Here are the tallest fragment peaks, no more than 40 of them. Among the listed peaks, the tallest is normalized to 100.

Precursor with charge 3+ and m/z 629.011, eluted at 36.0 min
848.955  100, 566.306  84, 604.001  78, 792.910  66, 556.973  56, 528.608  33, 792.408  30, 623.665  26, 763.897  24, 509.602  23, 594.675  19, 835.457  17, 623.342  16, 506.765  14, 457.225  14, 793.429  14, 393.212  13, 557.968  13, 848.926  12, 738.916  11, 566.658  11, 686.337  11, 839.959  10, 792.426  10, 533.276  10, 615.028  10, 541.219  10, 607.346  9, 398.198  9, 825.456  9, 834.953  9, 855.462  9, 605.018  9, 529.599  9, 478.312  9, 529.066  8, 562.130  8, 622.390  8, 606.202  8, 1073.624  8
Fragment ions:
1073.62: y(10)
457.23: b(8)++
506.77: b(9)++ +V
763.90: b(13)++
792.41: b(14)++ +G
848.96: b(15)++ +L
533.28: b(5)-H2O
398.20: b(7)-NH3++
839.96: b(15)-H2O++
623.34: precursor-NH3+++
Peptide candidates: {"HVDKANFTVQRMVGLLG": "probable, 90%"}
Elemental formula: C83H137N25O23S; Theoretical neutral mass: 1884.0040 Da; Explained intensity: 28%; Bond coverage: 6 of 16; Source protein: Glycine N-acyltransferase-like protein Keg1 (Keg1, Q9DCY0); Location: 263-279; Taxon: Mus musculus; Observed mass: 1884.011 Da; Residues whose order the peaks leave open: H1-F7, Q10-V13, L16-G17

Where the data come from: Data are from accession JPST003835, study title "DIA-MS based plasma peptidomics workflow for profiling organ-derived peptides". Sample: Mus musculus. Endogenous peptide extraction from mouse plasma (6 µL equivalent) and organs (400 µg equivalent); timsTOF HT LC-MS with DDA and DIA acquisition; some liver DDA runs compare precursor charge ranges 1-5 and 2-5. Enzyme: none (no digestion step). Measurements were performed with timsTOF HT as the instrument.